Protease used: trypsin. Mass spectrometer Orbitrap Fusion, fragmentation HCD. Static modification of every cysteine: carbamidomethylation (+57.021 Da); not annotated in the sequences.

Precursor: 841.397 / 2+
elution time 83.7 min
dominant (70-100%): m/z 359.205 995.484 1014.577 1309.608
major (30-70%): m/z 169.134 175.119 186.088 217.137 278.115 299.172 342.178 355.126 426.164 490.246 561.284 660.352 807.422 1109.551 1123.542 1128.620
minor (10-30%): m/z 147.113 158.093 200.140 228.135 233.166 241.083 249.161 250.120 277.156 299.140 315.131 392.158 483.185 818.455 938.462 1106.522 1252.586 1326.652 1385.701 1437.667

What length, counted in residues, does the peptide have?
Number of residues: 15.

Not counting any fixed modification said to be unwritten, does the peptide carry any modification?
No modification to report.

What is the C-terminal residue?
R, that is, arginine.

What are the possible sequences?
* LMQGEQGMFVAMPSR	99%

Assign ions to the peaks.
y1-NH3 = 158.093; y1 = 175.119; int(QG) = 186.088; a2 = 217.137; int(QGE) = 315.131; y3-NH3 = 342.178; y3 = 359.205; y4 = 490.246; y5 = 561.284; y6 = 660.352; y7 = 807.422; y8 = 938.462; y9 = 995.484; y10-NH3 = 1106.522; y10 = 1123.542; y11 = 1252.586; y12 = 1309.608; y13 = 1437.667
Likely co-fragmented peptide: NYNYNPVFTGIQPR [z=2] - b2 = 278.115; b3 = 392.158; y7 = 818.455; y9 = 1014.577; y10 = 1128.620